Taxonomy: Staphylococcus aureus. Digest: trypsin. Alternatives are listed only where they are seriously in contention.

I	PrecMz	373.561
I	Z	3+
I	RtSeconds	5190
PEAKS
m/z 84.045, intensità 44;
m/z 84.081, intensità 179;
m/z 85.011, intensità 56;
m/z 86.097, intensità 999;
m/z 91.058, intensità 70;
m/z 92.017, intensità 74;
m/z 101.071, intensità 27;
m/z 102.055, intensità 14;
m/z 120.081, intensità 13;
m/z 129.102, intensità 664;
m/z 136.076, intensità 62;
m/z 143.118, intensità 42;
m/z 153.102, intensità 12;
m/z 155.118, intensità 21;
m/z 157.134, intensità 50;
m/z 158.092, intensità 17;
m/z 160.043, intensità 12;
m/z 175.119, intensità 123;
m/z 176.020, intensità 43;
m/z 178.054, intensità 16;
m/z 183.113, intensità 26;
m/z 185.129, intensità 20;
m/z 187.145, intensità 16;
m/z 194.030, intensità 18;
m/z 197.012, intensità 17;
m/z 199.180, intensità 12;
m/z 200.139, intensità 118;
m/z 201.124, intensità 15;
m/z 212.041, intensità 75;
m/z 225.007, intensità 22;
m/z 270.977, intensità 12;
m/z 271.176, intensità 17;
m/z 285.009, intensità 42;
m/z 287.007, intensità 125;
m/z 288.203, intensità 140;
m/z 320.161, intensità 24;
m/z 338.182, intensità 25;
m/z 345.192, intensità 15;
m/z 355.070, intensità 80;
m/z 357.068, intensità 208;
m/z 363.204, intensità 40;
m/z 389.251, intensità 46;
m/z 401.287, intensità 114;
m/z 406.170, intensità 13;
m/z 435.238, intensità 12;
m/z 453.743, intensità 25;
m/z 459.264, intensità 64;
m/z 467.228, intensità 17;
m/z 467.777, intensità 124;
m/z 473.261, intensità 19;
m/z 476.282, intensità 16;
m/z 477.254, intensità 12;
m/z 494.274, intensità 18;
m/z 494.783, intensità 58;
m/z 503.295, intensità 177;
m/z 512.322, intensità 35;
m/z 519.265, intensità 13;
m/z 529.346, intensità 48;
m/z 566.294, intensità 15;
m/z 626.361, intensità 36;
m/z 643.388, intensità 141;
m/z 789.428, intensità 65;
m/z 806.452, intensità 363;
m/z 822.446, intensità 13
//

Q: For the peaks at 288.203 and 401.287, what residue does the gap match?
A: Peak-to-peak difference 113.084; matches leucine or isoleucine (L/I), residue mass 113.084.

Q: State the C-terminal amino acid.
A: Arginine (R).

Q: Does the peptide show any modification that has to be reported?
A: No, nothing to report.

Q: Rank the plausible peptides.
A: IAKYNQLLR, probability 0.99

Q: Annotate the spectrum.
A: 84.045 (imm. Q-NH3) | 84.081 (imm. K-NH3) | 86.097 (imm. L/I) | 101.071 (imm. Q) | 136.076 (imm. Y) | 157.134 (a2) | 158.092 (y1-NH3) | 175.119 (y1) | 185.129 (b2) | 200.139 (internal-AK) | 271.176 (y2-NH3) | 288.203 (y2) | 363.204 (internal-AKY) | 401.287 (y3) | 406.170 (internal-YNQ) | 459.264 (b4-NH3) | 467.777 (y7²⁺) | 476.282 (b4) | 494.783 (y8-NH3²⁺) | 503.295 (y8²⁺) | 512.322 (y4-NH3) | 529.346 (y4) | 626.361 (y5-NH3) | 643.388 (y5) | 789.428 (y6-NH3) | 806.452 (y6)

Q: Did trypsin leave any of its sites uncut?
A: Missed cleavages: 1; C-terminal to K3.

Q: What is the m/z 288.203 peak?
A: For m/z 288.203, the assignment is y2: the last 2 residues (LR), charge 1+.

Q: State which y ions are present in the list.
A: y1, y2, y3, y4, y5, y6, y7 and y8.

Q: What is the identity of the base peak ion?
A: m/z: 86.097 | Ion: imm. L/I | Description: the immonium ion of leucine or isoleucine